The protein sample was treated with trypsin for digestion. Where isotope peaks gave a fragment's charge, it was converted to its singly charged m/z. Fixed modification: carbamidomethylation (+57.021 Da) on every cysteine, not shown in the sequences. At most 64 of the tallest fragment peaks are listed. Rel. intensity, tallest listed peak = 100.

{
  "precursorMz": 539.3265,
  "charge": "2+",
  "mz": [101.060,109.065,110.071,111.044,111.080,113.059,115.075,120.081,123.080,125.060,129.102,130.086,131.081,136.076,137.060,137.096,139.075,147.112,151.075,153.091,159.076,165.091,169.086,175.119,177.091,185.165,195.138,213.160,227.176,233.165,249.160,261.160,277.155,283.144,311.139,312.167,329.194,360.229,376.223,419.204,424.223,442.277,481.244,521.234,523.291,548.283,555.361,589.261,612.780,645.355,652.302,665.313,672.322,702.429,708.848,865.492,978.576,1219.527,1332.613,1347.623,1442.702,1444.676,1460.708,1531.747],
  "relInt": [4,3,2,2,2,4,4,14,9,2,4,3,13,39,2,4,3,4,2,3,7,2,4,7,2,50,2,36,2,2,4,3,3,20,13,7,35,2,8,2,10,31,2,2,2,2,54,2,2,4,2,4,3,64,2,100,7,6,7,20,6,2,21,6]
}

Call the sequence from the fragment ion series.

Precursor m/z = 539.3265, charge = 2+, neutral mass = 1076.638 Da.

y series read C-terminus first; origin at water plus a proton (19.018):
y1 175.119: +156.101 = R
y3 329.194: +154.075 = a gap that could be G + P
y4 442.277: +113.083 = L/I
y5 555.361: +113.084 = L/I
y6 702.429: +147.068 = F
y7 865.492: +163.063 = Y
y8 978.576: +113.084 = L/I
Between the last y ion and the whole peptide (MH+): 99.07 = V

b ladder as read from the N-terminus, with a proton (1.007) as the base:
b2 213.160: +212.153 = a gap that could be L/I + V
b3 376.223: +163.063 = Y
b4 523.291: +147.068 = F

So far the sequence reads VLYFLL<gap 154.075>R, with masses in place of the unread parts. Leu and Ile weigh the same, so both are written L.

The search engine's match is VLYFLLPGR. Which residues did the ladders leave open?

154.075 = PG (calculated 154.074)
Its calculated mass is 1076.638 Da, and the precursor gives 1076.638.

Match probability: 99%
Ion assignments:
ion	m/z
Imm-F	120.081
Imm-Y	136.076
y1	175.119
a2	185.165
b2	213.160
internal LL	227.176
internal FL-CO	233.165
internal LY-CO	249.160
internal FL	261.160
internal LY	277.155
internal YF-CO	283.144
internal YF	311.139
y3-NH3	312.167
y3	329.194
b3	376.223
internal LYF	424.223
y4	442.277
b4	523.291
y5	555.361
y6	702.429
y7	865.492
y8	978.576